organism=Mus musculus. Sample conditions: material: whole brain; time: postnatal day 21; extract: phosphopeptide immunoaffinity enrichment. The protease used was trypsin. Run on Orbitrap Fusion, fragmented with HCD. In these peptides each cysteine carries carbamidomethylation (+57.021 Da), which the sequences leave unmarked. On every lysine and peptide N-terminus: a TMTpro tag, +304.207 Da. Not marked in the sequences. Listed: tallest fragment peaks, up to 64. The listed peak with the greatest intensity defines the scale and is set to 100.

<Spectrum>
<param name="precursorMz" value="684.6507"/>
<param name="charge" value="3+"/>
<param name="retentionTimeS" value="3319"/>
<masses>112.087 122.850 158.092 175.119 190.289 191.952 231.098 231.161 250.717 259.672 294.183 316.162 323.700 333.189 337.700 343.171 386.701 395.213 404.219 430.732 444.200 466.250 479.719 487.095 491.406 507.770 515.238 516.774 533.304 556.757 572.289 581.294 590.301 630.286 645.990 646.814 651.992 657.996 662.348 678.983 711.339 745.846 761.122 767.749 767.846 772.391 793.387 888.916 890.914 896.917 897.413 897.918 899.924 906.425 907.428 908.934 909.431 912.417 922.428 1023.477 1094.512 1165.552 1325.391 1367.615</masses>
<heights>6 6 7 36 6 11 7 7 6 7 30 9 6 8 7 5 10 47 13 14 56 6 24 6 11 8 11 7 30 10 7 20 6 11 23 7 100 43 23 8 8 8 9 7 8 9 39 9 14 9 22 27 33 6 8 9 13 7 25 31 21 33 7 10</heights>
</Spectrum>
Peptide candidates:
  RGS(ph)SDAATEMESLSAR, high
Molecular formula: C72[13C]7H136N23[15N]2O34PS
Mass error: -0.6 ppm
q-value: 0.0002
Source protein: Protein unc-80 homolog (Unc80, Q8BLN6)
Taxon: Mus musculus
Residues the ladder does not order: S4-D5, S12-L13, S14-A15
Identified fragments:
- imm R-NH3, 112.087
- y1-NH3, 158.092
- y1, 175.119
- int(TE), 231.098
- b1^2, 231.161
- b2^2, 259.672
- b3-H3PO4^2, 294.183
- y3-NH3, 316.162
- y3, 333.189
- b4-H3PO4^2, 337.700
- b3^2, 343.171
- b5-H3PO4^2, 395.213
- b6-H3PO4^2, 430.732
- b5^2, 444.200
- b7-H3PO4^2, 466.250
- b6^2, 479.719
- b7^2, 515.238
- b8-H3PO4^2, 516.774
- y5, 533.304
- b8-H2O^2, 556.757
- b9-H3PO4^2, 581.294
- b9^2, 630.286
- b10-H3PO4^2, 646.814
- p-H3PO4^3, 651.992
- y6, 662.348
- b11-H3PO4^2, 711.339
- y7, 793.387
- y8, 922.428
- y9, 1023.477
- y10, 1094.512
- y11, 1165.552
- y13, 1367.615